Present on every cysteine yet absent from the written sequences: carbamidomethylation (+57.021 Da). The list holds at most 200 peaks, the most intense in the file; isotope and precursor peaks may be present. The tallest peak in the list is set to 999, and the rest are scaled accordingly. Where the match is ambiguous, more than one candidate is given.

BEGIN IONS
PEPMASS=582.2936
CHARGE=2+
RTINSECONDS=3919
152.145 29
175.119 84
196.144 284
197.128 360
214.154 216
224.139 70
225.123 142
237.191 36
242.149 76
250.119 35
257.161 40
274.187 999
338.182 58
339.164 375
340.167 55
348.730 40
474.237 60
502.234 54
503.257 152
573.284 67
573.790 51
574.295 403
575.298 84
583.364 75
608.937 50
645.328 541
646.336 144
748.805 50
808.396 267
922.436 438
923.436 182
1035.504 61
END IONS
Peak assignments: 175.119 [y1], 214.154 [a2], 224.139 [b2-H2O], 225.123 [b2-NH3], 242.149 [b2], 257.161 [y2-NH3], 274.187 [y2], 338.182 [b3-H2O], 339.164 [b3-NH3], 340.167 [b3-NH3 M+1], 502.234 [b4-NH3], 503.257 [y4], 573.284 [parent-H2O 2+], 573.790 [parent-H2O 2+ M+1], 574.295 [y5], 575.298 [y5 M+1], 645.328 [y6], 646.336 [y6 M+1], 808.396 [y7], 922.436 [y8], 923.436 [y8 M+1]
Peptide candidates:
1. QLNYAANDVR - 99%
Modifications: none
Chemical formula: C49H78N16O17
Theoretical neutral mass: 1162.5731 Da
Cleavages seen: 7 of 9
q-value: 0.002
Residues the ladder does not order: Q1-L2, N7-D8

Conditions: Hand-picked colonies rinsed in filtered seawater, collected on 0.2 µm filters and flash frozen; SDS protein extraction, tube-gel trypsin digestion; 4 h C18 nanoLC gradient on a Q Exactive HF, MS1 m/z 380-1280, data-dependent acquisition. The sample: organism: Trichodesmium; material: colonies of mixed morphology; setting: open ocean surface, subtropical Atlantic; extract: SDS protein extract, tryptic digest. Digestion was done with trypsin. Acquired on Q Exactive HF.